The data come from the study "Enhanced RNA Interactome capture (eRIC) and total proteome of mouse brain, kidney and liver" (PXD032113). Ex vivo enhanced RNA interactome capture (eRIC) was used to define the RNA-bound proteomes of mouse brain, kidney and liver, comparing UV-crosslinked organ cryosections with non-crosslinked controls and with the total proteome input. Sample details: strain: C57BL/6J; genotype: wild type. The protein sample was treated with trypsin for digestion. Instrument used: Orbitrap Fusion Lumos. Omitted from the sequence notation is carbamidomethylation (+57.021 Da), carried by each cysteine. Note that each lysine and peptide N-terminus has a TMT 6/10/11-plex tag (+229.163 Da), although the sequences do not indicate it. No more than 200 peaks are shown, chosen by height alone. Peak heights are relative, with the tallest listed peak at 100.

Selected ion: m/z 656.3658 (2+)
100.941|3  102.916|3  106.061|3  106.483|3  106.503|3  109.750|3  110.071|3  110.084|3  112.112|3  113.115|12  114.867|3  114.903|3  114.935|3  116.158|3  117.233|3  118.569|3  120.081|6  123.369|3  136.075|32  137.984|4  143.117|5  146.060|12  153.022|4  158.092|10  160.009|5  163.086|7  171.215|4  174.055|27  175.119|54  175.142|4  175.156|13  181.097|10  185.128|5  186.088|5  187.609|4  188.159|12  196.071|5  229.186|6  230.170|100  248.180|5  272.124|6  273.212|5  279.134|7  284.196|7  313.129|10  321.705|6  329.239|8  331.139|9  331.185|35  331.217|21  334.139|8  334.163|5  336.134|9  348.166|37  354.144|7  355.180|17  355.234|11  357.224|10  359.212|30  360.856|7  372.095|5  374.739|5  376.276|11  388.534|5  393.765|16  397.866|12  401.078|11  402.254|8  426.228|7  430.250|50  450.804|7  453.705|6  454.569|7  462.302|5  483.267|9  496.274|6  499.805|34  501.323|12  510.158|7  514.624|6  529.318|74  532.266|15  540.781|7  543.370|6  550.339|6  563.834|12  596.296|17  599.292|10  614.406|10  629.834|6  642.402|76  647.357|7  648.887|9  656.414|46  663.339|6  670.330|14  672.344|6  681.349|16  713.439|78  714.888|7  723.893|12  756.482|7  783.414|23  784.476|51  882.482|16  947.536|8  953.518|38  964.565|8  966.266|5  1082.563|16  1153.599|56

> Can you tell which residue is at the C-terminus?
Arginine [R].

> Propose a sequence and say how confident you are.
1. EAVLAAYW(kyn)R: 90%

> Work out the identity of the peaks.
230.170 (cleaved tag), 713.439 (b5), 642.402 (b4), 529.318 (b3), 175.119 (y1), 784.476 (b6), 430.250 (b2), 953.518 (y8), 348.166 (y2-NH3), 136.075 (imm Y), 359.212 (b1), 783.414 (y6), 331.217 (a1), 882.482 (y7), 670.330 (y5), 501.323 (a3), 355.234 (AVLA internal), 158.092 (y1-NH3), 599.292 (y4), 614.406 (a4), 402.254 (a2), 947.536 (b7), 354.144 (YW(kyn) internal), 756.482 (a6), 284.196 (AVL internal), 647.357 (precursor-H2O^2), 185.128 (LA internal)

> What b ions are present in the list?
b1, b2, b3, b4, b5, b6 and b7.